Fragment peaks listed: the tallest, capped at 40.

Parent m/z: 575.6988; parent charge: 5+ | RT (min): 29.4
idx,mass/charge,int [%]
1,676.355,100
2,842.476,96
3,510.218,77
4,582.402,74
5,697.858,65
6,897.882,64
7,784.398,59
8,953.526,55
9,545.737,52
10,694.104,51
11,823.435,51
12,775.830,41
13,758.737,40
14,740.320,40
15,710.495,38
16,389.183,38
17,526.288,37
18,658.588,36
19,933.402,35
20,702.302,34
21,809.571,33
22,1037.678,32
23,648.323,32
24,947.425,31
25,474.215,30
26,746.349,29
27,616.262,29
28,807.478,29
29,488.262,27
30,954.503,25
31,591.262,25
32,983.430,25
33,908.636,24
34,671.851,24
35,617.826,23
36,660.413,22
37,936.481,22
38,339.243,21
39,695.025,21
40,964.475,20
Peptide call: TAAYGHFGRDDPDFTWEVVKPLKPK
Assignment confidence: fairly confident, 90%
Runners-up: none close
Precursor mass error: +2.6 ppm | Intensity explained: 33% | Bonds covered: 10 of 24 | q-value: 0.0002 | Observed mass: 2873.458 Da | Order not shown by the fragments: T1-Y4, G5-H6, F7-D11, P12-D13, T15-W16, P21-K25
Identified fragments: 582.402 y5; 710.495 y6; 809.571 y7; 908.636 y8; 1037.678 y9; 842.476 y14²⁺; 758.737 y19³⁺; 823.435 y21³⁺; 702.302 b13²⁺; 775.830 b14²⁺; 389.183 b4-H2O; 339.243 internal-KPL

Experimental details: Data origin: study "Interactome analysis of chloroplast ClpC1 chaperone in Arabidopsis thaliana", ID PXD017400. The sample is from Arabidopsis thaliana. In vivo substrate trapping of the chloroplast chaperone CLPC1 in Arabidopsis thaliana. Rosette leaf extracts from plants expressing STREPII-tagged CLPC1 wild type or a Walker B trap mutant were affinity purified and analysed by gel-slice LC-MS/MS to find enriched interactors. Experimental condition: material: rosette leaf, StrepTactin affinity eluate. enzyme=trypsin. Data acquired on Q Exactive.